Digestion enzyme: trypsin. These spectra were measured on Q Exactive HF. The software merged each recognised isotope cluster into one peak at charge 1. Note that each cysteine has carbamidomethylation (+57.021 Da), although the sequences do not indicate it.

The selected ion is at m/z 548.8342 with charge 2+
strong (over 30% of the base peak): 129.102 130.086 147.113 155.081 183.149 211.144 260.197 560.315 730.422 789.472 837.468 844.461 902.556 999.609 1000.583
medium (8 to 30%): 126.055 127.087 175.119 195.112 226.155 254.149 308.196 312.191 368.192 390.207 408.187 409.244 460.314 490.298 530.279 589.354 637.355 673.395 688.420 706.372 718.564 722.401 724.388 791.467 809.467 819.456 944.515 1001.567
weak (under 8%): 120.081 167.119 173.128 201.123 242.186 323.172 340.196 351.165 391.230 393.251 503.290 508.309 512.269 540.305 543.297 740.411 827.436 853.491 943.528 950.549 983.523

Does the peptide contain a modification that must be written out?
No, there is none to report.

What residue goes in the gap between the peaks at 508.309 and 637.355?
The spacing comes out at 129.046. That corresponds to glutamate (E), residue mass 129.043.

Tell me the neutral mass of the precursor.
The calculation (m/z − 1.00728) × 2 returns 1095.654 Da.

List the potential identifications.
PPLTVESLLK
Conf.: almost certain
Other possibilities: n/a

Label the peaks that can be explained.
y1-H2O = 129.10, y1-NH3 = 130.09, y1 = 147.11, a2 = 167.12, int(TV-CO) = 173.13, int(PL-CO) = 183.15, b2 = 195.11, int(TV) = 201.12, int(PL) = 211.14, y2-H2O = 242.19, y2 = 260.20, b3 = 308.20, int(PLT) = 312.19, b4-H2O = 391.23, b4 = 409.24, y4 = 460.31, b5-H2O = 490.30, b5 = 508.31, int(PLTVE) = 540.31, y5 = 589.35, b6 = 637.36, y6 = 688.42, b7-H2O = 706.37, b7 = 724.39, y7 = 789.47, b8-H2O = 819.46, b8 = 837.47, y8 = 902.56, b9 = 950.55, y9 = 999.61

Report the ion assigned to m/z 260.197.
m/z 260.197 is y2: the last 2 residues (LK), charge 1+.